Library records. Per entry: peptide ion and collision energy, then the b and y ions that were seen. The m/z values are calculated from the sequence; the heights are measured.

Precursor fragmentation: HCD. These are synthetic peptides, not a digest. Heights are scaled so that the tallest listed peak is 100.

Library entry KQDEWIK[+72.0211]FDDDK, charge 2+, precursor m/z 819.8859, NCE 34
147.113 66 y1+
257.161 17 b2+
262.140 74 y2+
372.188 21 b3+
377.167 38 y3+
492.194 44 y4+
501.230 9 b4+
639.262 84 y5+
687.310 10 b5+
800.394 31 b6+
839.378 100 y6+
952.462 38 y7+
1000.510 11 b7+
1138.542 30 y8+
1262.605 12 b9+
1267.584 16 y9+
1382.611 56 y10+
1492.659 12 b11+
1510.670 14 y11+

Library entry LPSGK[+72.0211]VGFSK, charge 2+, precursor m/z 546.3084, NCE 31
147.113 11 y1+
211.144 11 b2+
234.145 8 y2+
298.176 1 b3+
355.198 1 b4+
356.205 1 b7++
369.213 1 y6++
381.213 3 y3+
397.724 1 y7++
438.235 10 y4+
441.240 1 y8++
489.766 100 y9++
537.303 12 y5+
555.314 2 b5+
654.382 1 b6+
711.404 1 b7+
737.419 2 y6+
794.441 16 y7+
858.472 1 b8+
881.473 43 y8+
945.504 1 b9+
978.525 17 y9+

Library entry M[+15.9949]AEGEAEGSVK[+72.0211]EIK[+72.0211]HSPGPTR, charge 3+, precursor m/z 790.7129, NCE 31
175.119 6 y1+
219.080 18 b2+
276.167 1 y2+
348.122 10 b3+
376.196 1 y7++
405.144 2 b4+
430.241 1 y4+
476.254 1 y8++
527.294 9 y5+
532.796 1 y9++
534.186 2 b5+
597.317 1 y10++
605.224 1 b6+
614.326 8 y6+
697.375 3 y11++
734.266 1 b7+
746.910 1 y12++
751.385 7 y7+
790.426 100 y13++
810.377 1 b14++
818.936 9 y14++
878.320 1 b9+
883.458 6 y15++
918.976 13 y16++
951.501 6 y8+
983.497 2 y17++
999.460 1 b18++
1012.008 10 y18++
1064.585 2 y9+
1076.529 9 y19++
1112.048 2 y20++
1193.627 3 y10+
1393.743 2 y11+
1492.812 1 y12+

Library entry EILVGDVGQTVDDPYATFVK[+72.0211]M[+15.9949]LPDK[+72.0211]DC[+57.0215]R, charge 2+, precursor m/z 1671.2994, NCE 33
175.119 26 y1+
243.134 100 b2+
356.218 97 b3+
455.286 35 b4+
512.308 12 b5+
627.335 52 b6+
726.403 34 b7+
911.483 11 b9+
1773.854 7 b17+

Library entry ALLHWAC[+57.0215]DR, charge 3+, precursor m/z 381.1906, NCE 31
175.119 44 y1+
185.128 16 b2+
225.592 1 y3++
261.110 1 y4++
290.146 6 y2+
298.213 1 b3+
346.698 1 b6++
422.680 75 y6++
435.271 1 b4+
450.177 13 y3+
479.222 52 y7++
521.214 39 y4+
535.764 13 y8++
621.351 1 b5+
707.293 100 y5+
844.352 10 y6+
957.436 1 y7+